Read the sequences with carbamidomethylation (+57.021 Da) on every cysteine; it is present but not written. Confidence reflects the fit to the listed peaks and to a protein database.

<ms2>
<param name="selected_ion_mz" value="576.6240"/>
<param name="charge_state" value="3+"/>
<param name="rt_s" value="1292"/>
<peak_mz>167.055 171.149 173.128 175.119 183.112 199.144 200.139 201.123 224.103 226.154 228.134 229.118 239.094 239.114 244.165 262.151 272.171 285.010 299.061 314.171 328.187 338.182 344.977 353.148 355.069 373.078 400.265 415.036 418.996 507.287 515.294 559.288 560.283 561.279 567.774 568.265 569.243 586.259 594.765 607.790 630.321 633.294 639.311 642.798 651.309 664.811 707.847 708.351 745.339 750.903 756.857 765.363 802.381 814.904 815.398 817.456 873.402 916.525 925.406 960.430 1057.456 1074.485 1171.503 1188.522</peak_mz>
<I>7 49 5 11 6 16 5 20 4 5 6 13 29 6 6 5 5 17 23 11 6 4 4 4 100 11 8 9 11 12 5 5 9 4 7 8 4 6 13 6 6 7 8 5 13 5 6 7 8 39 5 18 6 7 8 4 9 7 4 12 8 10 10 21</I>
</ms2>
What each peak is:
244.165: y2
400.265: y3
515.294: y4
630.321: y5
745.339: y6
873.402: y7
960.430: y8
1074.485: y9
1188.522: y10
594.765: y10 2+
651.309: y11 2+
707.847: y12 2+
765.363: y13 2+
814.904: y14 2+
199.144: b2
314.171: b3
226.154: y2-H2O
1057.456: y9-NH3
1171.503: y10-NH3
586.259: y10-NH3 2+
642.798: y11-NH3 2+
756.857: y13-NH3 2+
171.149: a2
328.187: VDL internal
708.351: y12 2+ isotope
Best hit: VVDLINNSQDDDRPK (secure)
Mods: none
Error: +0.9 ppm
Intensity explained: 38%
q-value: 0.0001
Order taken from the database: P14-K15

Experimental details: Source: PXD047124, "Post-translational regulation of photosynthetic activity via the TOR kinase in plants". The sample was taken from Nicotiana benthamiana. Conditions of this sample: material: leaf; treatment: biotin labelling; time: 2 h; extract: streptavidin enrichment of biotinylated proteins. Protease: trypsin. The fragmentation method was HCD, and the measurements were made on Q Exactive.